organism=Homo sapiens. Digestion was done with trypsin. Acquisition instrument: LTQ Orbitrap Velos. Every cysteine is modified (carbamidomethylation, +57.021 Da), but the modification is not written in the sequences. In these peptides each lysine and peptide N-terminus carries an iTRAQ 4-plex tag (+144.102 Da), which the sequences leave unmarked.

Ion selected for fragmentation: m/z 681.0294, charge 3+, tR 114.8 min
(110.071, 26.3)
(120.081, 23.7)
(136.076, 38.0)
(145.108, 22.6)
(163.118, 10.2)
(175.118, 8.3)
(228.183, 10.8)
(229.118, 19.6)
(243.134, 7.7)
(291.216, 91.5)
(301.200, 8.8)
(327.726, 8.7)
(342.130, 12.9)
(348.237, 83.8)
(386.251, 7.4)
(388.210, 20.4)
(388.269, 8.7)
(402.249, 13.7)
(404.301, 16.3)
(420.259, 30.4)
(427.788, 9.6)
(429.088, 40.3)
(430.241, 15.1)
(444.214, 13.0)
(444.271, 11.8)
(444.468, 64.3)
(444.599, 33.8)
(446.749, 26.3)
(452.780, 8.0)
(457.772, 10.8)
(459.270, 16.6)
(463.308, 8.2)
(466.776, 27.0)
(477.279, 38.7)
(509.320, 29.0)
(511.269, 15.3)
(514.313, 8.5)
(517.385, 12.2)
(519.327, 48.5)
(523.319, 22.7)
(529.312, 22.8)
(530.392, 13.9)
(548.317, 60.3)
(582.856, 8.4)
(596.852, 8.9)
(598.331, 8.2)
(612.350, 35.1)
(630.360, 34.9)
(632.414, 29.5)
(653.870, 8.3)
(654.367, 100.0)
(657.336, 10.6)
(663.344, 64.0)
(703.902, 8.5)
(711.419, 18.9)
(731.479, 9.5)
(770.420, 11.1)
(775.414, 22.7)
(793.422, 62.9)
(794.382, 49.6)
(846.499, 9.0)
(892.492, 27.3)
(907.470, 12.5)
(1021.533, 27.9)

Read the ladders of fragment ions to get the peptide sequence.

The precursor ion (m/z 681.0294, charge 3+) has a neutral mass of 2040.066 Da.

y series, C-terminal residue first, counted from water plus a proton (19.018):
y1 291.216: +272.198 = K(+144.10)
y2 348.237: +57.021 = G
y3 477.279: +129.042 = E
y4 548.317: +71.038 = A
y5 663.344: +115.027 = D
y6 794.382: +131.038 = M
y7 907.470: +113.088 = L/I
Difference between MH+ and the last y ion: 1133.60 = an unassigned stretch

b ions, from the N-terminus, starting at a proton (1.007):
b(n) 301.200: +300.193 = possibly R, or G + V, after taking off the terminal +144.10 (order not shown)
b(n) 430.241: +129.041 = E
b(n) 529.312: +99.071 = V
b(n) 630.360: +101.048 = T
b(n) 793.422: +163.062 = Y
b(n) 892.492: +99.070 = V
b(n) 1021.533: +129.041 = E

Joining the ladders at b 1021.533 and y 907.470: 113.08 = L/I

Partial sequence: [gap 300.193]EVTYVELLMDAEGK. L stands for leucine or isoleucine, which have the same mass.

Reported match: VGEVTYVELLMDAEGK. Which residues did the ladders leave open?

300.193 Da is [iTRAQ4plex]-VG, whose residues add up to 300.192.
Calculated mass 2040.069 Da; observed 2040.066 Da.

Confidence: very high, 99%
Ions assigned: imm(Y) = 136.076 | int(EV) = 229.118 | int(EL) = 243.134 | y1 = 291.216 | b2 = 301.200 | y2 = 348.237 | a3 = 402.249 | b3 = 430.241 | y3-H2O = 459.270 | y3 = 477.279 | b4 = 529.312 | y4 = 548.317 | b5-H2O = 612.350 | b5 = 630.360 | y5 = 663.344 | b6-H2O = 775.414 | b6 = 793.422 | y6 = 794.382 | b7 = 892.492 | y7 = 907.470 | b8 = 1021.533